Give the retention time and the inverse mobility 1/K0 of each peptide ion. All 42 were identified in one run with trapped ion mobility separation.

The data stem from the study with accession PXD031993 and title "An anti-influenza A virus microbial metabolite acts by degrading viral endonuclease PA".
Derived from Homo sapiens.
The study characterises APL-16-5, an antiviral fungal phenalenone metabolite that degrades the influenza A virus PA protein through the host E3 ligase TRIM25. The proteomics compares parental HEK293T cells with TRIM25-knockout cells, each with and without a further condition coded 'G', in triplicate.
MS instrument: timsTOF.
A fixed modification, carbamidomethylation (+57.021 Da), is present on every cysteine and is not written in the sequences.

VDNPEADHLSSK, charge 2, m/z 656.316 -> 1/K0 0.955, RT 10.3 min
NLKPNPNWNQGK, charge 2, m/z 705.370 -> 1/K0 0.989, RT 16.1 min
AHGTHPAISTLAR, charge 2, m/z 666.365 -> 1/K0 0.985, RT 12.0 min
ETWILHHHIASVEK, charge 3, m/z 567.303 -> 1/K0 0.879, RT 26.5 min
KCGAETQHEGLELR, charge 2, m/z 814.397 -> 1/K0 1.043, RT 12.7 min
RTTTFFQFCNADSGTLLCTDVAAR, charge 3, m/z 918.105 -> 1/K0 1.017, RT 68.7 min
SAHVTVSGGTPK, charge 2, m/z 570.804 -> 1/K0 0.900, RT 7.9 min
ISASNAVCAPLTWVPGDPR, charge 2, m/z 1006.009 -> 1/K0 1.164, RT 66.4 min
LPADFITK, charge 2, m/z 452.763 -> 1/K0 0.809, RT 40.6 min
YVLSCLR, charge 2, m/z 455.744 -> 1/K0 0.827, RT 35.5 min
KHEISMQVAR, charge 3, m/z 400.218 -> 1/K0 0.767, RT 10.2 min
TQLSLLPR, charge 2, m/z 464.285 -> 1/K0 0.827, RT 45.0 min
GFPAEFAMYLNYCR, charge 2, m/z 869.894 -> 1/K0 1.078, RT 80.1 min
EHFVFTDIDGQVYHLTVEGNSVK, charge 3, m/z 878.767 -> 1/K0 0.999, RT 65.6 min
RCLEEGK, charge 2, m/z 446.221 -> 1/K0 0.824, RT 6.7 min
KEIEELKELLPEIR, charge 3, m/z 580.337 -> 1/K0 0.861, RT 60.0 min
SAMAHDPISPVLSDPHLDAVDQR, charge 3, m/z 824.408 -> 1/K0 0.955, RT 50.6 min
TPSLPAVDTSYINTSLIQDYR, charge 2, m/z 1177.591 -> 1/K0 1.274, RT 77.2 min
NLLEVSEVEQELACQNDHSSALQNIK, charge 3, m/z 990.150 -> 1/K0 1.039, RT 70.2 min
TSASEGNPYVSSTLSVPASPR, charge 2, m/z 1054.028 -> 1/K0 1.192, RT 45.9 min
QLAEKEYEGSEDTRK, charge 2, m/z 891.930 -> 1/K0 1.128, RT 7.9 min
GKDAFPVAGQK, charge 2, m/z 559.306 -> 1/K0 0.892, RT 14.2 min
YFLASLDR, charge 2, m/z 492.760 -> 1/K0 0.857, RT 49.3 min
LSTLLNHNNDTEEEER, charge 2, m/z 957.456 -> 1/K0 1.154, RT 22.0 min
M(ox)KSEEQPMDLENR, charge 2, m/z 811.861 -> 1/K0 1.038, RT 16.5 min
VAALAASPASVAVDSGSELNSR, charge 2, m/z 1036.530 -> 1/K0 1.214, RT 50.1 min
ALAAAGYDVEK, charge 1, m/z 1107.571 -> 1/K0 1.085, RT 25.2 min
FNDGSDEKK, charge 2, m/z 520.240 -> 1/K0 0.845, RT 6.6 min
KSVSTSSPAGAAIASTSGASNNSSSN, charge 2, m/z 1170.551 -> 1/K0 1.255, RT 21.4 min
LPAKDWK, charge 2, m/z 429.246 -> 1/K0 0.772, RT 11.9 min
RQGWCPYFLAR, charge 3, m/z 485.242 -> 1/K0 0.770, RT 50.8 min
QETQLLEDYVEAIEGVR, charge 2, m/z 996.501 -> 1/K0 1.171, RT 84.5 min
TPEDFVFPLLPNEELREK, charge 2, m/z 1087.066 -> 1/K0 1.239, RT 77.9 min
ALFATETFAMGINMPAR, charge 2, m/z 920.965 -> 1/K0 1.229, RT 78.8 min
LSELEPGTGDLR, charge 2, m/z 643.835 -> 1/K0 0.955, RT 34.8 min
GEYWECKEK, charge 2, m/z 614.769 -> 1/K0 0.938, RT 13.4 min
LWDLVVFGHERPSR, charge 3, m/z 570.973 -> 1/K0 0.885, RT 58.6 min
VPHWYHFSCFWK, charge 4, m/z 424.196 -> 1/K0 0.770, RT 56.4 min
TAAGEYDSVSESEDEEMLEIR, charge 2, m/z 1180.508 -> 1/K0 1.251, RT 54.6 min
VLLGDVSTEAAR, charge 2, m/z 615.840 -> 1/K0 0.950, RT 37.8 min
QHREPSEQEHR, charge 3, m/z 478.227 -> 1/K0 0.782, RT 3.5 min
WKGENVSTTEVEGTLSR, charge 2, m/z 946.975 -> 1/K0 1.122, RT 34.5 min